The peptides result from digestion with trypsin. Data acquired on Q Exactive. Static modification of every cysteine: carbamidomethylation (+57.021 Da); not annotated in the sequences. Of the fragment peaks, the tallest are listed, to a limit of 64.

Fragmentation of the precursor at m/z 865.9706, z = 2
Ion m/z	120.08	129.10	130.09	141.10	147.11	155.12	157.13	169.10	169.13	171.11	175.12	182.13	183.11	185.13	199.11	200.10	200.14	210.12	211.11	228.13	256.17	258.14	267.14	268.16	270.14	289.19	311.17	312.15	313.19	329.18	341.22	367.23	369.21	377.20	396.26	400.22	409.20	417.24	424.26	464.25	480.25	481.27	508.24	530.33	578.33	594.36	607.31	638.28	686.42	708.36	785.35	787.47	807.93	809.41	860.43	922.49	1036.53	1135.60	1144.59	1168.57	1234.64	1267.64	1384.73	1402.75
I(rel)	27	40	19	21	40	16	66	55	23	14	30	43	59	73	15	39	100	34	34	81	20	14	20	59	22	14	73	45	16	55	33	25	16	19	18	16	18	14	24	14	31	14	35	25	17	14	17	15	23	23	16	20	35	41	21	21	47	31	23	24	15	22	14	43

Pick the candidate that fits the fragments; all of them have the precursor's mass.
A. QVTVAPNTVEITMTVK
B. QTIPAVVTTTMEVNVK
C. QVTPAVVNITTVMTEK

QVTPAVVNITTVMTEK, labeled C. b and y ions matched: 6 for A, 1 for B and 12 for C.

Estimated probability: 99%
Labelled peaks:
y1-H2O	129.10
y1-NH3	130.09
PA-CO internal	141.10
y1	147.11
PA internal	169.10
AV internal	171.11
TP internal	199.11
a2	200.14
b2-H2O	210.12
b2-NH3	211.11
b2	228.13
y2-H2O	258.14
PAV internal	268.16
TPA internal	270.14
b3-H2O	311.17
b3-NH3	312.15
VVN internal	313.19
b3	329.18
PAVV internal	367.23
VTPA internal	369.21
y3	377.20
b4-NH3	409.20
b5-NH3	480.25
y4	508.24
b6-H2O	578.33
PAVVNI internal	594.36
y5	607.31
y6	708.36
y7	809.41
y8	922.49
y9	1036.53
y10	1135.60
y13-H2O	1384.73
y13	1402.75